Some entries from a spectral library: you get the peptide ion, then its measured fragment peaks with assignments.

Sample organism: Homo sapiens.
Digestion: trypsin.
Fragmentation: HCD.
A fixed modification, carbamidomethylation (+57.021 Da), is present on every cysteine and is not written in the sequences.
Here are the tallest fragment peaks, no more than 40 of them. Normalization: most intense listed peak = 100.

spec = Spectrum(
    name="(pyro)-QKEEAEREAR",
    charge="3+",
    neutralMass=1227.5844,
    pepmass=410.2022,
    MZ=np.array([86.097,93.045,102.055,110.072,112.087,129.102,147.113,175.119,195.112,200.114,222.125,223.108,225.098,240.134,246.156,253.093,266.153,304.161,330.674,351.166,366.193,368.685,369.178,373.191,387.696,400.686,404.198,421.711,430.715,441.222,450.256,477.226,486.231,492.223,495.236,498.222,500.229,564.275,643.277,744.314]),
    intensity=np.array([11,4,13,98,3,58,4,8,7,4,8,7,4,22,15,6,8,6,7,6,33,5,7,4,6,6,22,6,37,6,4,4,19,4,100,3,4,7,5,3]),
    annotation=["","","immonium E","","immonium R-NH3","","","y1+","","","b2-H2O+","b2-NH3+","","b2+","y2+","","y4++","","y5++","b3-H2O+","y6++","","b3+","y9+++","","","precursor-H2O+++","y7-H2O++","y7++","","","","y8-H2O++","b8++","y8++","b4+","","","",""]
)
Confidence in the match: confident, 99%

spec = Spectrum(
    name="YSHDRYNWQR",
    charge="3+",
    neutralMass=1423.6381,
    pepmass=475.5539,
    MZ=np.array([102.055,110.072,129.102,136.076,147.113,169.097,175.119,189.087,217.082,223.108,240.097,251.102,298.135,346.659,347.161,382.678,386.216,392.188,413.733,421.199,443.237,461.736,463.875,469.879,519.249,544.285,545.287,587.778,595.256,596.261,622.287,622.786,631.295,657.369,658.372,729.413,733.412,734.346,764.351,849.384]),
    intensity=np.array([12,17,13,100,19,9,21,8,8,23,10,10,9,14,18,10,11,74,8,43,10,15,9,16,37,23,26,67,10,12,9,11,97,9,16,8,9,8,14,11]),
    annotation=["","immonium H","","immonium Y","","","y1+","","","a2+","","b2+","","","","","","y8+++","","y9+++","","y6++","","precursor-NH3+++","y7++","","","y8++","","","y9-H2O++","y9-NH3++","y9++","","","","","","",""]
)
Confidence in the match: confident, 99%

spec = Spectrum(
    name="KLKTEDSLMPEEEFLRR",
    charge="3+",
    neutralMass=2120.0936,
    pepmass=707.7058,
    MZ=np.array([173.129,175.120,185.128,196.034,197.165,199.108,201.125,231.097,242.186,248.150,252.178,257.642,359.194,425.235,425.735,504.693,538.280,603.803,614.339,627.309,640.351,660.353,685.346,703.862,709.329,761.373,768.449,825.892,826.402,876.420,918.469,919.461,940.467,997.017,997.505,998.005,1058.529,1075.562,1359.676,1421.810]),
    intensity=np.array([7,38,12,5,10,7,7,6,12,6,6,5,8,7,9,7,24,12,8,9,9,7,8,75,24,14,12,23,36,100,9,13,41,15,13,28,27,25,9,8]),
    annotation=["internal SL-CO","y1+","","","","","internal SL","internal TE","b2+","","","","internal KTE","y6++","","","y8++","y9++","","","","y10++","","y11++","","y12++","","y13++","","y14++","","","y15++","y16++","","","y8-NH3+","y8+","",""]
)
Confidence in the match: confident, 99%

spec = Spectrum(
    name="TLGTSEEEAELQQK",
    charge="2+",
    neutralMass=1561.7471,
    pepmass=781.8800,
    MZ=np.array([110.356,110.363,142.122,147.114,151.925,157.485,187.145,210.618,212.998,213.088,215.140,217.083,256.827,258.145,275.173,339.132,385.220,386.202,391.992,441.422,441.483,464.962,491.306,516.315,645.349,679.263,716.399,845.441,974.478,1007.937,1103.519,1190.570,1200.876,1226.802,1270.322,1348.620]),
    intensity=np.array([6,14,5,8,4,6,100,6,6,5,43,7,6,10,8,8,11,12,7,13,11,8,7,40,10,8,38,25,29,9,10,16,10,9,8,16]),
    annotation=["","","","y1+","","","a2+","","","","b2+","internal SE","","y2-NH3+","y2+","","y3-H2O+","y3-NH3+","","","","","","y4+","y5+","","y6+","y7+","y8+","","y9+","y10+","","","","y12+"]
)
Confidence in the match: probable, 90%